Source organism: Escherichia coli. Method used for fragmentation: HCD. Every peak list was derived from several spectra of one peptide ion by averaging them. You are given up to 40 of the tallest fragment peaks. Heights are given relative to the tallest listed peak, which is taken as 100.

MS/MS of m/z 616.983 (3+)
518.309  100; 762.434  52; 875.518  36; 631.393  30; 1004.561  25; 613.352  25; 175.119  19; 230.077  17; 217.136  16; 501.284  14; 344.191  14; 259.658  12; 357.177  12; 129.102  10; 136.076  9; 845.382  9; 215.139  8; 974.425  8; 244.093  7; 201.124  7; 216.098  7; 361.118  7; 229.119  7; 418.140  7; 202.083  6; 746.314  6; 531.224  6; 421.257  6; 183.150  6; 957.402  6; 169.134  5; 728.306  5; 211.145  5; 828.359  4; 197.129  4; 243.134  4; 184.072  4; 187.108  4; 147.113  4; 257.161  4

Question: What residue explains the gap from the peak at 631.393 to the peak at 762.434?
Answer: The two peaks differ by 131.041; this matches methionine (M), residue mass 131.040.

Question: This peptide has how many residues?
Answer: 16 residues long.

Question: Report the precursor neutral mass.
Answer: The m/z less the proton mass (1.00728), all multiplied by 3, is 1847.927 Da.

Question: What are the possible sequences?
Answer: NDMGLTNVEIMIPFVR
Confidence: secure

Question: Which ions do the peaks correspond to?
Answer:
175.119,y1
183.150,internal IP-28
197.129,internal LT-18
201.124,internal VE-28
202.083,a2
211.145,internal IP
215.139,internal LT
216.098,internal TN
229.119,internal VE
230.077,b2
243.134,internal EI
257.161,y2-17
259.658,y4^2
344.191,internal PFV
361.118,b3
418.140,b4
421.257,y3
501.284,y4-17
518.309,y4
531.224,b5
631.393,y5
728.306,b7-18
746.314,b7
762.434,y6
828.359,b8-17
845.382,b8
875.518,y7
957.402,b9-17
974.425,b9
1004.561,y8

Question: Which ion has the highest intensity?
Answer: The ion at m/z 518.309 is y4, corresponding to the last 4 residues (PFVR), charge 1+.

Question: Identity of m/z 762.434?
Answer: m/z 762.434 is identified as y6, representing the last 6 residues (MIPFVR), charge 1+.